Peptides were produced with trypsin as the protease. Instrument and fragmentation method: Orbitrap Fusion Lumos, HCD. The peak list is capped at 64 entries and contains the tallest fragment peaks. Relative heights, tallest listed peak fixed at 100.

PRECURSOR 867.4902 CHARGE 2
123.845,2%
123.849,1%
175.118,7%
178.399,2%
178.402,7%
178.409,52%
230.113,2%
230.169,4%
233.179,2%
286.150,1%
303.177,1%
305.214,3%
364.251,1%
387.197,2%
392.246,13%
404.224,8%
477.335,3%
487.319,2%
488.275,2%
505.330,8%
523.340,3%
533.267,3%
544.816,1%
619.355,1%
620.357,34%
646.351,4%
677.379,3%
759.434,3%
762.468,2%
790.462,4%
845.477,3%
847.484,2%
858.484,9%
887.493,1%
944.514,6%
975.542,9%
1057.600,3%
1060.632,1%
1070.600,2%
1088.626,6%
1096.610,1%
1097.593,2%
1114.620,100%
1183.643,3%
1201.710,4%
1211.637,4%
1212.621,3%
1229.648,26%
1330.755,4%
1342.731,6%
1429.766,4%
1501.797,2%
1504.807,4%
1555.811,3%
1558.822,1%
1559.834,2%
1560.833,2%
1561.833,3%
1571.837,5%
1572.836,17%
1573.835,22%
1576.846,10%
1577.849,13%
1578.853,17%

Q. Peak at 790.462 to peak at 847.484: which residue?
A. The peaks are 57.022 apart, matching glycine (G) with residue mass 57.021.

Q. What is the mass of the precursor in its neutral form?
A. Applying (m/z − 1.00728) × 2 yields 1732.966 Da.

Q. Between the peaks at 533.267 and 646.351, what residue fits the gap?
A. Gap: 113.084 | Match: leucine or isoleucine (L/I) | Residue mass: 113.084

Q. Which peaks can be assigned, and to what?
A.
y1	175.118
TQ internal	230.113
y2-NH3	286.150
y2	303.177
cleaved tag	305.214
a1	364.251
y3-NH3	387.197
b1	392.246
y3	404.224
a2	477.335
b2-H2O	487.319
b2	505.330
y4	533.267
b3	620.357
y5	646.351
b4	677.379
y6	759.434
a5	762.468
b5	790.462
b6	847.484
precursor-H2O^2+	858.484
y7	887.493
y8	944.514
b7	975.542
y9	1057.600
a8	1060.632
b8	1088.626
y10-H2O	1096.610
y10-NH3	1097.593
y10	1114.620
b9	1201.710
y11-H2O	1211.637
y11-NH3	1212.621
y11	1229.648
b10	1330.755
y12	1342.731

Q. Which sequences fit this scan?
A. (tmtpro)-SIN(deam)GLGQILETQR, 0.99

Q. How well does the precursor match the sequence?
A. The mass error is +0.8 ppm, as the calculated m/z is 867.4895.

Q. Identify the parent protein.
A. Zinc-regulated GTPase metalloprotein activator 1E (ZNG1E, Q5RIA9), residues 222 to 234 (other genes whose proteins hold it: 4).

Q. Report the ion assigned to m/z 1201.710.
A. m/z 1201.710 = b9; the first 9 residues (SINGLGQIL), charge 1+.